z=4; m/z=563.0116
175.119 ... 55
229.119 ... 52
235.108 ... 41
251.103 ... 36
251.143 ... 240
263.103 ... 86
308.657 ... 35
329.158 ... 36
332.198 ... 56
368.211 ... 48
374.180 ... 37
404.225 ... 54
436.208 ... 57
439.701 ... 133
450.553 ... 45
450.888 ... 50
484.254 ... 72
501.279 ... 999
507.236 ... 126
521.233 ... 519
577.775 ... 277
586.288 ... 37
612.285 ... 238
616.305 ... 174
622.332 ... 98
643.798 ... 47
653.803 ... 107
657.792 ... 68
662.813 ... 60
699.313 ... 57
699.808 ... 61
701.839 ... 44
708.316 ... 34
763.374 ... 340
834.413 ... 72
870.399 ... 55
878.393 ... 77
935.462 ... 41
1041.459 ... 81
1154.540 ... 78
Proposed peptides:
* VASHHQSMYLC[Carbamidomethyl]TAFDPQTR | 99%
Elemental formula: C96H145N29O30S2 | Share of listed intensity explained: 75% | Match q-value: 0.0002 | From protein: Basement membrane-specific heparan sulfate proteoglycan core protein (WBGene00099475, A0A8R1YA67) | Position in protein: 2312-2330 | Organism: Pristionchus pacificus
Assignments:
- 175.119: y1
- 235.108: int(FD-CO)
- 251.143: y4^2+
- 263.103: int(FD)
- 308.657: y5^2+
- 374.180: b7^2+
- 404.225: y3
- 439.701: b8^2+
- 484.254: y4-NH3
- 501.279: y4
- 521.233: b9^2+
- 577.775: b10^2+
- 616.305: y5
- 657.792: b11^2+
- 699.313: b12-H2O^2+
- 699.808: b12-NH3^2+
- 708.316: b12^2+
- 763.374: y6
- 834.413: y7
- 878.393: b8
- 935.462: y8
- 1041.459: b9
- 1154.540: b10

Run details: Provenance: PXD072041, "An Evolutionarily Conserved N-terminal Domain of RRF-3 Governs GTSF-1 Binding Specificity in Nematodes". The study's record names Caenorhabditis briggsae and Pristionchus pacificus. Sample conditions: material: whole animals (gravid adults); genotype: wild type; treatment: IgG control (rabbit IgG); time: adult; extract: immunoprecipitation. Digestion protease: trypsin. Instrument: Q Exactive Plus (fragmentation by HCD).